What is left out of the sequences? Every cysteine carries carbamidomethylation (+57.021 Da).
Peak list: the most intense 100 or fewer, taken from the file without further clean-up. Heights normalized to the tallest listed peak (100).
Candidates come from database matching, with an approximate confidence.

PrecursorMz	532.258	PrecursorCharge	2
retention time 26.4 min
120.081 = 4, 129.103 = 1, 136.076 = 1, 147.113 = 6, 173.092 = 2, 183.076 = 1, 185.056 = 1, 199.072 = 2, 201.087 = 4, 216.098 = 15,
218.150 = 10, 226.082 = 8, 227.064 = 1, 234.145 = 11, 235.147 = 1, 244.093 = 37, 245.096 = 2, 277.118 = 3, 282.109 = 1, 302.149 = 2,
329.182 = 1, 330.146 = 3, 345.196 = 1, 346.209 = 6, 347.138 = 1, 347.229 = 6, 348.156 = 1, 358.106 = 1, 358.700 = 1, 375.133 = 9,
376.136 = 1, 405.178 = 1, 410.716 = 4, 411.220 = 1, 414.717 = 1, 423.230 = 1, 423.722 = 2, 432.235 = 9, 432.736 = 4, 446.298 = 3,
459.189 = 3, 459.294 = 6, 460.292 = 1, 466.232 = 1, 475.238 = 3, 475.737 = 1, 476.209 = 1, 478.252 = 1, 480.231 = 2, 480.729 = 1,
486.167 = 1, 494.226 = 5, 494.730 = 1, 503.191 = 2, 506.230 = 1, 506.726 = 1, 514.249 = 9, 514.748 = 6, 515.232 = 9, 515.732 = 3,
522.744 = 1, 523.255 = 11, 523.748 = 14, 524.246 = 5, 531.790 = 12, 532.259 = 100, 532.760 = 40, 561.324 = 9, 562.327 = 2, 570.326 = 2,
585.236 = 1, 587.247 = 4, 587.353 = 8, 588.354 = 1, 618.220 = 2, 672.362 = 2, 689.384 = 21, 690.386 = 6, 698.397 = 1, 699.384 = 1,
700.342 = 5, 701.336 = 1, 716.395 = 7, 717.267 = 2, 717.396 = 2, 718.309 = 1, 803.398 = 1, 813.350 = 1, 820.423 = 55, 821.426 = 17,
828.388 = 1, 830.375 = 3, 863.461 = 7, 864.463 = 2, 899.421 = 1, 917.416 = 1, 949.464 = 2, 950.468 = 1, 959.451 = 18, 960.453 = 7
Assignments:
147.113 → y1
234.145 → y2
347.229 → y3
446.298 → y4
561.324 → y5
689.384 → y6
345.196 → y6++
820.423 → y7
410.716 → y7++
949.464 → y8
475.238 → y8++
244.093 → b2
375.133 → b3
503.191 → b4
618.220 → b5
830.375 → b7
129.103 → y1-H2O
672.362 → y6-NH3
803.398 → y7-NH3
466.232 → y8-H2O++
226.082 → b2-H2O
227.064 → b2-NH3
358.106 → b3-NH3
486.167 → b4-NH3
813.350 → b7-NH3
216.098 → a2
347.138 → a3
523.255 → prec-H2O++
523.748 → prec-NH3++
532.259 → prec++
235.147 → y2 13C
245.096 → b2 13C
376.136 → b3 13C
411.220 → y7++ 13C
475.737 → y8++ 13C
524.246 → prec-NH3++ 13C
532.760 → prec++ 13C
562.327 → y5 13C
690.386 → y6 13C
821.426 → y7 13C
950.468 → y8 13C
Candidate sequences:
* NEMQDVISK (firm)
Theoretical neutral mass: 1062.5016 Da; Intensity explained: 67%; Bond coverage: 8 of 8; Neutral mass: 1062.501 Da; Stretches of unproven order: none
Likely interfering peptide: EAFEQLQAK [z=2] - b2 201.087, y2 218.150, y3 346.209, b3 348.156, y4 459.294, y5 587.353, y6 716.395, y7 863.461

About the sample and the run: Sample details: run type: standard. MS2 fragmentation method: HCD. The sample consists of synthetic peptides.